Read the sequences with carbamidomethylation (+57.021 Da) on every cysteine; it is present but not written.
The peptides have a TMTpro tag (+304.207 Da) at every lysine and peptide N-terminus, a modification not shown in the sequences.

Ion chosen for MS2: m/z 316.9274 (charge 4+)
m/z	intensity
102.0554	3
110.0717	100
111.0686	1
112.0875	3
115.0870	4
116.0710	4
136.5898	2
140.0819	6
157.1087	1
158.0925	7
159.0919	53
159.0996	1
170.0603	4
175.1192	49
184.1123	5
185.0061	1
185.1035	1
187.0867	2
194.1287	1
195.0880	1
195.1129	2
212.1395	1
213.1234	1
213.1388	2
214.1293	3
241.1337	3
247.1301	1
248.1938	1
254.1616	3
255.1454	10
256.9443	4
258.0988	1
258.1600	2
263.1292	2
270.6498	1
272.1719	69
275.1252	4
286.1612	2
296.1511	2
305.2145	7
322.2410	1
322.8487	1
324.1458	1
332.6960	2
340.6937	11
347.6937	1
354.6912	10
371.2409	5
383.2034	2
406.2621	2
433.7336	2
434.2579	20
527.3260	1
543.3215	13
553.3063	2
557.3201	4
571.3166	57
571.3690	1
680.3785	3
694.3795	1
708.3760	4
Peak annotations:
y1 +R 175.1192
y2 +P 272.1719
y2++ 136.5898
y3 +V 371.2409
y4 +W 557.3201
y5 +H 694.3795
y5++ 347.6937
b1 +E 434.2579
b2 +H 571.3166
b2++ 286.1612
b3 +H 708.3760
b3++ 354.6912
y1-H2O 157.1087
y1-NH3 158.0925
y2-H2O 254.1616
y2-NH3 255.1454
y4-NH3++ 270.6498
b2-H2O 553.3063
a1 406.2621
a2 543.3215
a3 680.3785
internal HH-CO 247.1301
internal HH 275.1252
internal HW-CO 296.1511
internal HW 324.1458
E immonium 102.0554
H immonium 110.0717
R-NH3 immonium 112.0875
W immonium 159.0919
intact tag 305.2145
Top candidate: EHHWVPR 99%
Monoisotopic mass: 1263.6797 Da
Intensity explained: 86%
Cleavages seen: 6 of 6
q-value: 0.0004
Organism: Homo sapiens
Stretches of unproven order: none

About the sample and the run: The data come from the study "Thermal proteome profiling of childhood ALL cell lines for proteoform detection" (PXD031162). organism=Homo sapiens. Experimental condition: material: cells; health: childhood B cell precursor acute lymphoblastic leukemia; extract: soluble protein after heat treatment; fraction: 55. The proteins were cleaved with trypsin. Data were collected with HCD fragmentation on Q Exactive HF.